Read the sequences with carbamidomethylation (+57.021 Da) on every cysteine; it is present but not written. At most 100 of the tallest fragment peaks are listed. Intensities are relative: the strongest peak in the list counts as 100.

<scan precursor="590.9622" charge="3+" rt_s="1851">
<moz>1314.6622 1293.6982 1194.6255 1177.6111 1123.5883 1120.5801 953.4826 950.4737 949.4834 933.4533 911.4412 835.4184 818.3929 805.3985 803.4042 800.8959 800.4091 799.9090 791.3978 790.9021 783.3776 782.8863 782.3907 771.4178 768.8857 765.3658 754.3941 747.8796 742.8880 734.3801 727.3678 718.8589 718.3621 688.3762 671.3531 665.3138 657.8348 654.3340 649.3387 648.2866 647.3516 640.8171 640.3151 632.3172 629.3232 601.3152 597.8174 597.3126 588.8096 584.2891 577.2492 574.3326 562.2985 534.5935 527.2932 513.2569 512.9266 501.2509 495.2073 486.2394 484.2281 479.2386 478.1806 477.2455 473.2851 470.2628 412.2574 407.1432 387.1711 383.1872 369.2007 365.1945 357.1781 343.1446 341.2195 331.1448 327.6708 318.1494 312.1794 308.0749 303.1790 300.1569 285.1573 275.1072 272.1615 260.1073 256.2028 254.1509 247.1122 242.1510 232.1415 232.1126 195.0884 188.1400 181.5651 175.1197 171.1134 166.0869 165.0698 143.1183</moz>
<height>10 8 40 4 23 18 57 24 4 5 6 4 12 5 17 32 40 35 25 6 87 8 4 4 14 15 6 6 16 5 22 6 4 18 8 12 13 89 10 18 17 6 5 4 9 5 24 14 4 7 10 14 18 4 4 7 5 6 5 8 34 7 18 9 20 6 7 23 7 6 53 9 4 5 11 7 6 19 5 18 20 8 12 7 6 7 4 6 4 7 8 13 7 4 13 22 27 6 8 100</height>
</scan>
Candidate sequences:
1. AVM(+15.99)CVAK(+42.01)K(+42.01)EGLDGHR - fairly confident
Error: +5.4 ppm | Matched intensity: 63% | Bonds covered: 13 of 14 | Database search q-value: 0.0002 | From protein: Histidine biosynthesis trifunctional protein (HIS4, P00815) | Protein positions: 767-781 | Organism: Saccharomyces cerevisiae | Order not fixed by the main ion series: A1-V2
Explained peaks:
a2	143.1183
b2	171.1134
y1	175.1197
int. GH	195.0884
int. CV-CO	232.1126
int. AK(+42.01)	242.1510
int. VM(+15.99)	247.1122
b3-CH4SO	254.1509
int. CV	260.1073
int. K(+42.01)E-CO	272.1615
int. K(+42.01)E	300.1569
int. M(+15.99)C	308.0749
y2	312.1794
b3	318.1494
y6^2	327.6708
int. CVA	331.1448
int. K(+42.01)K(+42.01)	341.2195
int. K(+42.01)EG	357.1781
y3	369.2007
y7-H2O^2	383.1872
int. VM(+15.99)C	407.1432
int. AK(+42.01)K(+42.01)	412.2574
int. K(+42.01)K(+42.01)E	470.2628
y8^2	477.2455
b4	478.1806
y4	484.2281
b8-NH3^2	486.2394
int. CVAK(+42.01)	501.2509
y9^2	562.2985
b5	577.2492
b6-CH4SO	584.2891
y10-H2O^2	588.8096
y5	597.3126
y10^2	597.8174
y11^2	647.3516
b6	648.2866
y6	654.3340
y12-H2O^2	718.3621
y12-NH3^2	718.8589
y12^2	727.3678
b7-CH4SO	754.3941
y7-H2O	765.3658
y7	783.3776
b7	818.3929
y8	953.4826
y9	1123.5883
y10-NH3	1177.6111
y10	1194.6255
y11	1293.6982

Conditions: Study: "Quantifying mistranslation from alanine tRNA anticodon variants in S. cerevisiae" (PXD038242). The origin of the sample is Saccharomyces cerevisiae. Experimental condition: material: cells; medium: medium lacking leucine and uracil. Protein digestion was performed with trypsin. The mass spectrometer used was Orbitrap Eclipse, with HCD as the fragmentation method.